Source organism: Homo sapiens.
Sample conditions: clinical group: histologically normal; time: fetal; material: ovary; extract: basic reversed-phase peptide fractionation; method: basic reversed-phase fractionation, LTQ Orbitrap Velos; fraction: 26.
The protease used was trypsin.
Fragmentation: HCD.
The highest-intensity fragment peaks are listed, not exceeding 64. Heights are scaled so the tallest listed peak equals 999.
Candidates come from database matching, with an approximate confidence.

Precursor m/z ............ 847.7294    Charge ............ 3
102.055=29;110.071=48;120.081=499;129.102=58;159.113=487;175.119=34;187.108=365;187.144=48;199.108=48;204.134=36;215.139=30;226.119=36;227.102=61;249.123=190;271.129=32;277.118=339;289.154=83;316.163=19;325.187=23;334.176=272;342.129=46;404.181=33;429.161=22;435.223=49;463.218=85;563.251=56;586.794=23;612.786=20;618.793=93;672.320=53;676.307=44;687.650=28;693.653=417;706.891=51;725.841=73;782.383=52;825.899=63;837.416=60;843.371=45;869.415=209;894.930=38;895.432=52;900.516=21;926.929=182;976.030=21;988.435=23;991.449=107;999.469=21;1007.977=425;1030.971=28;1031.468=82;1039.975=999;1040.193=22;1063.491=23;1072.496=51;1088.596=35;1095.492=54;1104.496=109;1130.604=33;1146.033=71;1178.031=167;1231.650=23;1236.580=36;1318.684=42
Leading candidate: SVFEPEDSSIVDNELWSEM(ox)RR (near certain, 99%)
PTMs: oxidation on M19 | Chemical formula: C108H165N29O40S | Precursor mass error: +6.9 ppm | Intensity explained: 80% | Backbone bonds with an ion: 12 of 20 | Source protein: Pericentriolar material 1 protein (PCM1, Q15154) | Residues: 808-828 | Taxon: Homo sapiens | Stretches of unproven order: S1-V2, N13-R20
Fragment annotation: 1039.98 -> y17^2, 120.08 -> imm F, 159.11 -> a2, 1007.98 -> y17-CH4SO^2, 187.11 -> b2, 277.12 -> internal FE, 334.18 -> b3, 869.42 -> y14^2, 249.12 -> internal FE-CO, 926.93 -> y15^2, 1178.03 -> y19^2, 1104.50 -> y18^2, 991.45 -> y16^2, 618.79 -> y9^2, 463.22 -> b4, 1031.47 -> y17-NH3^2, 725.84 -> y11^2, 1146.03 -> y19-CH4SO^2, 825.90 -> y13^2, 227.10 -> internal EP, 837.42 -> y14-CH4SO^2, 1095.49 -> y18-H2O^2, 895.43 -> y15-CH4SO^2 isotope, 782.38 -> y12^2, 1072.50 -> y18-CH4SO^2, 435.22 -> a4, 199.11 -> internal EP-CO, 342.13 -> internal PED, 676.31 -> y10^2, 894.93 -> y15-CH4SO^2, 1236.58 -> y9, 175.12 -> y1, 102.06 -> imm E, 1030.97 -> y17-H2O^2, 586.79 -> y9-CH4SO^2, 429.16 -> internal PEDS, 316.16 -> b3-H2O